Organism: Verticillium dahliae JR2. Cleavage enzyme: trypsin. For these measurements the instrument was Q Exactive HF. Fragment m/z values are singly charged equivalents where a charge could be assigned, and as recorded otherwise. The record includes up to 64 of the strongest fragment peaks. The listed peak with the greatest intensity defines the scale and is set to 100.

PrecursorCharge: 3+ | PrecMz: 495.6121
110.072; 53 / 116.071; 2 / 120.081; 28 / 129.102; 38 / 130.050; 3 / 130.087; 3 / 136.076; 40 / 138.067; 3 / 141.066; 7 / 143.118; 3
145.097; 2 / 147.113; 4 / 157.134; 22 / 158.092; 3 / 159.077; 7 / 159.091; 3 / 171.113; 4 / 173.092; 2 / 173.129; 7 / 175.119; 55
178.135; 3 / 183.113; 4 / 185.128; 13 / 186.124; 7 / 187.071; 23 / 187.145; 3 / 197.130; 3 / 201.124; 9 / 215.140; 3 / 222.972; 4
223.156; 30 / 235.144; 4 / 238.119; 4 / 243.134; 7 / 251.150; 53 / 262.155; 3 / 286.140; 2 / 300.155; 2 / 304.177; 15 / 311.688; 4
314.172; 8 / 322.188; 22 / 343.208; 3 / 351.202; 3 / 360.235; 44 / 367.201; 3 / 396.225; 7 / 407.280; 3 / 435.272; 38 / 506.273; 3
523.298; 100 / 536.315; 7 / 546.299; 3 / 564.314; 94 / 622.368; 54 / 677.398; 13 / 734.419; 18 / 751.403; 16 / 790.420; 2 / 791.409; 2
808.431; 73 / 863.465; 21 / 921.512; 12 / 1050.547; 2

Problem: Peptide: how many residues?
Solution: Residues: 13.

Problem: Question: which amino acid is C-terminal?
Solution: Arginine, symbol R.

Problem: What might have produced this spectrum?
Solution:
  HLALEIGEVYGKR (0.99)

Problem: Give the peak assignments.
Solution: 110.072: imm(H), 136.076: imm(Y), 143.118: int. IG-CO, 157.134: int. LA-CO, 158.092: y1-NH3, 159.077: int. GE-CO, 171.113: int. IG, 175.119: y1, 185.128: int. LA, 186.124: int. GK, 187.071: int. GE, 215.140: int. LE-CO, 223.156: a2, 243.134: int. LE, 251.150: b2, 262.155: y4++, 286.140: int. GEV, 300.155: int. EIG, 304.177: b3-H2O, 311.688: y5++, 314.172: int. ALE, 322.188: b3, 343.208: y3-NH3, 360.235: y3, 367.201: y6-H2O++, 407.280: a4, 435.272: b4, 506.273: y4-NH3, 523.298: y4, 536.315: a5, 546.299: b5-H2O, 564.314: b5, 622.368: y5, 677.398: b6, 734.419: b7, 751.403: y6, 790.420: y7-H2O, 791.409: y7-NH3, 808.431: y7, 863.465: b8, 921.512: y8, 1050.547: y9

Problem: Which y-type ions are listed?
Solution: y1, y3, y4, y5, y6, y7, y8 and y9.

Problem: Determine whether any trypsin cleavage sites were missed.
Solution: No cut occurred after K12, so the count is 1.